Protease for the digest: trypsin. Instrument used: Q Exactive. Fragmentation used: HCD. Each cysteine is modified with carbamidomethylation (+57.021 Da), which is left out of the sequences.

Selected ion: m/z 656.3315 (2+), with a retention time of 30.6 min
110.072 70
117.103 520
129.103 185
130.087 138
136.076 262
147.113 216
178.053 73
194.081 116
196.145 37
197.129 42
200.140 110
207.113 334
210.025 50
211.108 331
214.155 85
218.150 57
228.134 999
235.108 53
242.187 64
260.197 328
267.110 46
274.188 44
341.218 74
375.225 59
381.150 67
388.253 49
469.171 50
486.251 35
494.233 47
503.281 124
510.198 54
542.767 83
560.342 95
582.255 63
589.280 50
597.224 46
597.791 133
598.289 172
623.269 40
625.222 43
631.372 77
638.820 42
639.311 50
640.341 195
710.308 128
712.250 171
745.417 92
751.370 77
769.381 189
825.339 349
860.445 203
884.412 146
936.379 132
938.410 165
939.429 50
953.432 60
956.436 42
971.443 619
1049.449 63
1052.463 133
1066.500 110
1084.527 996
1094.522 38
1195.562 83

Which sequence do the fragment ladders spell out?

With a charge of 2+, the precursor at m/z 656.3315 amounts to 1310.648 Da as a neutral molecule.

y ions in order from the C-terminus, measured from water plus a proton (19.018):
y1 147.113: +128.095 = K
y2 260.197: +113.084 = L/I
y3 375.225: +115.028 = D
y4 503.281: +128.056 = Q
y5 640.341: +137.060 = H
y6 769.381: +129.040 = E
y7 884.412: +115.031 = D
y8 971.443: +87.031 = S
y9 1084.527: +113.084 = L/I
The whole peptide (MH+) lies 227.13 above the last y ion, matching a gap that may be A + R, or L/I + N, or Q + V (this step gives no order)

b series, read from the N-terminus, beginning at a proton (1.007):
b2 228.134: +227.127 = a gap that may be A + R, or L/I + N, or Q + V (this step gives no order)
b3 341.218: +113.084 = L/I
b(n) 1052.463: +711.245 = a gap that this step does not resolve
Going from the last b ion to the whole peptide (MH+ minus water): 241.18 = a gap that may be K + L/I (this step gives no order)

From these steps alone: [gap 227.127]LSDEHQDLK. L = Leu or Ile.

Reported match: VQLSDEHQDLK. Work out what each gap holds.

227.127: VQ, 227.127 by calculation
Calculated mass 1310.647 Da; observed 1310.648 Da.

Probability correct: 99%
Fragment annotation:
| m/z | ion |
|---|---|
| 110.072 | immonium H |
| 129.103 | y1-H2O |
| 130.087 | y1-NH3 |
| 147.113 | y1 |
| 200.140 | a2 |
| 211.108 | b2-NH3 |
| 228.134 | b2 |
| 242.187 | y2-H2O |
| 260.197 | y2 |
| 267.110 | int EH |
| 341.218 | b3 |
| 375.225 | y3 |
| 381.150 | int HQD |
| 469.171 | int SDEH |
| 486.251 | y4-NH3 |
| 494.233 | int HQDL |
| 503.281 | y4 |
| 510.198 | int DEHQ |
| 542.767 | y9²⁺ |
| 597.791 | y10-H2O²⁺ |
| 598.289 | y10-NH3²⁺ |
| 640.341 | y5 |
| 751.370 | y6-H2O |
| 769.381 | y6 |
| 884.412 | y7 |
| 953.432 | y8-H2O |
| 971.443 | y8 |
| 1052.463 | b9 |
| 1084.527 | y9 |
| 1195.562 | y10-NH3 |